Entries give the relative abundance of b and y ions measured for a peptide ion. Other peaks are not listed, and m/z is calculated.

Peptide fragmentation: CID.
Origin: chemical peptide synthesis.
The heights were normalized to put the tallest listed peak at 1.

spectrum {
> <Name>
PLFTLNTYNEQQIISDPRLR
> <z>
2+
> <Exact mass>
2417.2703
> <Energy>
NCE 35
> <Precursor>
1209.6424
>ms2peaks
541.357/1.00 [y4+]
686.387/0.01 [b6+]
734.897/0.01 [y12++]
743.416/0.01 [y6+]
950.498/0.01 [b8+]
1064.541/0.02 [b9+]
1097.643/0.01 [y9+]
1104.574/0.02 [y18++]
1193.584/0.08 [b10+]
1225.701/0.02 [y10+]
1321.642/0.02 [b11+]
1449.701/0.02 [b12+]
1562.785/0.05 [b13+]
1675.869/0.06 [b14+]
1877.928/0.44 [b16+]
}

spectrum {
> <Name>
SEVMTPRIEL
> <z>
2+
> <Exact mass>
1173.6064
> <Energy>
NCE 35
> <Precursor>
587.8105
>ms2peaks
217.082/0.31 [b2+]
261.145/0.02 [y2+]
314.195/0.02 [y5++]
316.150/0.40 [b3+]
374.229/0.02 [y3+]
401.200/0.01 [b7++]
430.239/0.03 [y7++]
447.191/0.21 [b4+]
457.742/0.12 [b8++]
479.773/0.20 [y8++]
522.263/1.00 [b9++]
530.330/0.23 [y4+]
544.294/0.07 [y9++]
548.238/0.37 [b5+]
627.382/0.91 [y5+]
728.430/0.67 [y6+]
801.392/0.03 [b7+]
859.471/0.70 [y7+]
914.476/0.09 [b8+]
958.539/0.36 [y8+]
1043.519/0.07 [b9+]
}

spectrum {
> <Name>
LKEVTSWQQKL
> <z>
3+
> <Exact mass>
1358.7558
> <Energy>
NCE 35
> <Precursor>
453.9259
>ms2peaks
132.102/0.04 [y1+]
242.186/0.07 [b2+]
258.661/0.07 [y4++]
260.197/0.10 [y2+]
286.176/0.08 [b5++]
329.692/0.10 [b6++]
351.700/0.36 [y5++]
371.229/0.11 [b3+]
388.255/0.39 [y3+]
395.216/0.20 [y6++]
422.732/0.35 [b7++]
445.740/0.26 [y7++]
470.297/0.19 [b4+]
486.761/0.17 [b8++]
495.274/0.05 [y8++]
516.314/0.54 [y4+]
550.790/0.17 [b9++]
559.796/0.07 [y9++]
571.345/0.19 [b5+]
614.838/1.00 [b10++]
623.843/0.07 [y10++]
658.377/0.20 [b6+]
702.393/0.12 [y5+]
789.425/0.07 [y6+]
844.456/0.08 [b7+]
972.515/0.01 [b8+]
1100.573/0.03 [b9+]
}

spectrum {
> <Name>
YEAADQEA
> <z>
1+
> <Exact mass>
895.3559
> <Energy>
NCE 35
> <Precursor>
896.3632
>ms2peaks
293.113/0.02 [b2+]
347.156/0.04 [y3+]
364.150/0.05 [b3+]
435.187/0.04 [b4+]
462.183/0.07 [y4+]
533.220/0.08 [y5+]
550.214/0.12 [b5+]
604.257/0.28 [y6+]
678.273/0.36 [b6+]
807.316/1.00 [b7+]
}

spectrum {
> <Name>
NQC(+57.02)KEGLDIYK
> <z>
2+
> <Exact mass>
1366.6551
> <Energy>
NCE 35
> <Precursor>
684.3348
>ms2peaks
243.109/0.03 [b2+]
310.176/0.37 [y2+]
326.189/0.03 [y5++]
330.642/0.04 [b5++]
354.700/0.04 [y6++]
359.153/0.04 [b6++]
415.695/0.01 [b7++]
419.221/0.03 [y7++]
423.260/0.41 [y3+]
473.208/0.20 [b8++]
483.269/0.04 [y8++]
529.750/0.22 [b9++]
531.234/0.05 [b4+]
538.287/0.41 [y4+]
563.284/0.14 [y9++]
611.282/0.19 [b10++]
627.313/1.00 [y10++]
651.371/0.50 [y5+]
660.277/0.15 [b5+]
708.393/0.50 [y6+]
717.298/0.07 [b6+]
830.383/0.09 [b7+]
837.435/0.26 [y7+]
945.409/0.33 [b8+]
965.530/0.03 [y8+]
1058.494/0.11 [b9+]
1125.561/0.04 [y9+]
1221.557/0.18 [b10+]
}

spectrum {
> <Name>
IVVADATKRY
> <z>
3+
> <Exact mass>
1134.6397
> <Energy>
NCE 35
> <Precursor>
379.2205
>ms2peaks
213.160/0.09 [b2+]
319.685/0.02 [y5++]
412.717/0.03 [y7++]
462.251/1.00 [y8++]
511.785/0.10 [y9++]
}

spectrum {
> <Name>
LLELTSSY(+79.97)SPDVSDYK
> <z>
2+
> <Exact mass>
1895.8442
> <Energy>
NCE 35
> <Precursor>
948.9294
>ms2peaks
310.176/0.13 [y2+]
356.218/0.13 [b3+]
425.203/0.07 [y3+]
455.711/0.01 [y8++]
469.302/0.09 [b4+]
512.235/0.49 [y4+]
570.350/0.19 [b5+]
611.304/0.15 [y5+]
620.742/0.02 [y10++]
657.382/0.07 [b6+]
664.258/0.04 [y11++]
714.782/0.03 [y12++]
726.330/0.12 [y6+]
744.414/0.07 [b7+]
771.324/0.13 [y13++]
823.383/0.63 [y7+]
835.845/0.18 [y14++]
892.387/0.09 [y15++]
910.415/1.00 [y8+]
987.443/0.21 [b8+]
1074.475/0.24 [b9+]
1153.445/0.62 [y9+]
1171.528/0.01 [b10+]
1240.477/0.60 [y10+]
1286.555/0.08 [b11+]
1327.509/0.97 [y11+]
1385.624/0.33 [b12+]
1428.557/0.61 [y12+]
1472.656/0.06 [b13+]
1541.641/0.15 [y13+]
1587.683/0.11 [b14+]
1670.683/0.03 [y14+]
1750.746/0.07 [b15+]
}